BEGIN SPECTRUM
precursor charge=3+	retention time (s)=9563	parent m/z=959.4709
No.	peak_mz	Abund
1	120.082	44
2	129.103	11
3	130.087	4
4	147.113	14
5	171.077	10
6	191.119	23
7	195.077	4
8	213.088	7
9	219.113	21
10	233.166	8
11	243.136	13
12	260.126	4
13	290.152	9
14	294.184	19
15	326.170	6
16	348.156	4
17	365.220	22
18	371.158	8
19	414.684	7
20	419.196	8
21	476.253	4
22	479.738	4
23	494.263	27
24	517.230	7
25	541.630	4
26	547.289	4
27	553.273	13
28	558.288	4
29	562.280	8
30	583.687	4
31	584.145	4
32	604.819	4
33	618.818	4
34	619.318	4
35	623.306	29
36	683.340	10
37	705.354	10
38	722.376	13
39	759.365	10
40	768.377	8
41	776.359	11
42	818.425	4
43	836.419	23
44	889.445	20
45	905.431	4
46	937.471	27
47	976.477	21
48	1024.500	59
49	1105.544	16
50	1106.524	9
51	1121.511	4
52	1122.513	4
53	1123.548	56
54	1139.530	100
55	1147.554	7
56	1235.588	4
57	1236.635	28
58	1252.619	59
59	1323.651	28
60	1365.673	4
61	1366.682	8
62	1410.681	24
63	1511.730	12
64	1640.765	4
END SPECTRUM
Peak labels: 147.113 -> y1 | 294.184 -> y2 | 365.220 -> y3 | 494.263 -> y4 | 623.306 -> y5 | 722.376 -> y6 | 836.419 -> y7 | 937.471 -> y8 | 1024.500 -> y9 | 1139.530 -> y10 | 1252.619 -> y11 | 1323.651 -> y12 | 1410.681 -> y13 | 1511.730 -> y14 | 1640.765 -> y15 | 219.113 -> b2 | 290.152 -> b3 | 419.196 -> b4 | 547.289 -> b5 | 776.359 -> b7 | 889.445 -> b8 | 976.477 -> b9 | 1123.548 -> b10 | 562.280 -> b10²⁺ | 1236.635 -> b11 | 618.818 -> b11²⁺ | 1365.673 -> b12 | 683.340 -> b12²⁺ | 129.103 -> y1-H2O | 130.087 -> y1-NH3 | 476.253 -> y4-H2O | 705.354 -> y6-NH3 | 1121.511 -> y10-H2O | 1122.513 -> y10-NH3 | 1235.588 -> y11-NH3 | 479.738 -> b9-H2O²⁺ | 1105.544 -> b10-H2O | 1106.524 -> b10-NH3 | 553.273 -> b10-H2O²⁺ | 768.377 -> b14-H2O²⁺ | 191.119 -> a2 | 243.136 -> int(IE) | 260.126 -> int(TSA) | 348.156 -> int(FAE) | 120.082 -> immonium F | 619.318 -> b11²⁺ iso1
Peptide matches:
1. AFAEKNN[+0.9840]LSFIETSALDSTNVEEAFK (toss-up)
2. AFAEKN[+0.9840]NLSFIETSALDSTNVEEAFK (toss-up)
The doubt is over which residue is modified.
Observed mass: 2875.391 Da

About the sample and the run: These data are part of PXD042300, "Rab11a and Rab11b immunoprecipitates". The sample originates from Homo sapiens. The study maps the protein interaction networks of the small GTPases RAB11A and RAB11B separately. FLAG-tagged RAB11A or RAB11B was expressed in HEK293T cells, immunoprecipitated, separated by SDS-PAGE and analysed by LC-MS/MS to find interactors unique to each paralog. Conditions of this sample: strain: HEK293T; material: cell lysate immunoprecipitate; genotype: transient overexpression of 3xFLAG-RAB11B; treatment: pull-down bait: FLAG-RAB11B; extract: anti-FLAG M2 immunoprecipitate, SDS-PAGE in-gel trypsin digest. Enzyme: trypsin. The fragmentation method was HCD, and the measurements were made on Q Exactive HF.